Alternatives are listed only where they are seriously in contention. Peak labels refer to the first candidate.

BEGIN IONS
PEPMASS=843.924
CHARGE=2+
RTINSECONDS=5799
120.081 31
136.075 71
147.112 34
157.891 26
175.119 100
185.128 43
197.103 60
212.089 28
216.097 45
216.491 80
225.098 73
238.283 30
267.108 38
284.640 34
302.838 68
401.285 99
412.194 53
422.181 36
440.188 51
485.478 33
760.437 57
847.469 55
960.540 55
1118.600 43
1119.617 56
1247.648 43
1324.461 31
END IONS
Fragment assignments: 175.12 y1 +R, 401.29 y3 +IL, 760.44 y6 +PFD, 847.47 y7 +S, 960.54 y8 +I, 1118.60 y10 +GT, 1247.65 y11 +E, 216.10 b2 +SQ, 440.19 b4 +SH, 422.18 b4-H2O, 412.19 a4, 197.10 int. SH-CO, 225.10 int. SH, 267.11 int. HE, 120.08 F immonium
What it could be:
- SQSHEGTISPFDILR | very strong, 99%
Formula: C73H115N21O25; Backbone bonds with an ion: 8 of 14; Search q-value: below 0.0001; Observed mass: 1685.833 Da; Stretches of unproven order: S1-Q2, S3-H4, G6-T7, P10-D12

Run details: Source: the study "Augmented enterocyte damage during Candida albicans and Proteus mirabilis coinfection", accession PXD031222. Organisms in this study: Candida albicans and Proteus mirabilis HI4320. Proteolytic enzyme: trypsin. Which instrument? Q Exactive HF.